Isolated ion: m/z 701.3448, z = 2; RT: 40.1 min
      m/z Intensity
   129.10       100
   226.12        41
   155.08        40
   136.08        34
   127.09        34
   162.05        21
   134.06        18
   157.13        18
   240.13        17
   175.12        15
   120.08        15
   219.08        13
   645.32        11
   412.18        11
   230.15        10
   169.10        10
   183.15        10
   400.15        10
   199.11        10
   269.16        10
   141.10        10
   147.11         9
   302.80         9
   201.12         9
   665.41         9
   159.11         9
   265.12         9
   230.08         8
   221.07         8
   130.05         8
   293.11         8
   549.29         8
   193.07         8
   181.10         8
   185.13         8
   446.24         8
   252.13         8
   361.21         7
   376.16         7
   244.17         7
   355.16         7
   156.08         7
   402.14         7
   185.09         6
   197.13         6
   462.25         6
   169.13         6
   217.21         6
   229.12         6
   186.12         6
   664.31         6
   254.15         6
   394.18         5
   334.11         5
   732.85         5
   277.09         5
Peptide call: GPAADLVNDSTKVD
Confidence: high, 99%
PTMs: none; Theoretical neutral mass: 1400.6783 Da; Precursor mass error: -2.3 ppm; Cleavages seen: 7 of 13; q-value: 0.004; Source protein: alpha-1,2-Mannosidase (ALT_7825, A0AAN4TE60); Cleavage: one end was not made by the enzyme; Order taken from the database: G1-P2, A4-D5, L6-N8, K12-D14
Peaks accounted for:
361.21,y(3) +KVD
462.25,y(4) +T
549.29,y(5) +S
664.31,y(6) +D
155.08,b(2) +GP
226.12,b(3) +A
412.18,b(5) +AD
394.18,b(5)-18
127.09,a(2)
240.13,int(PAA)
355.16,int(PAAD)

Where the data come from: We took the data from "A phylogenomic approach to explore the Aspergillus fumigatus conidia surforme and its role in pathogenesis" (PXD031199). Sample conditions: material: conidial surface peptides (trypsin shaving); medium: potato dextrose agar. Proteolysis: trypsin. Recorded on Q Exactive HF.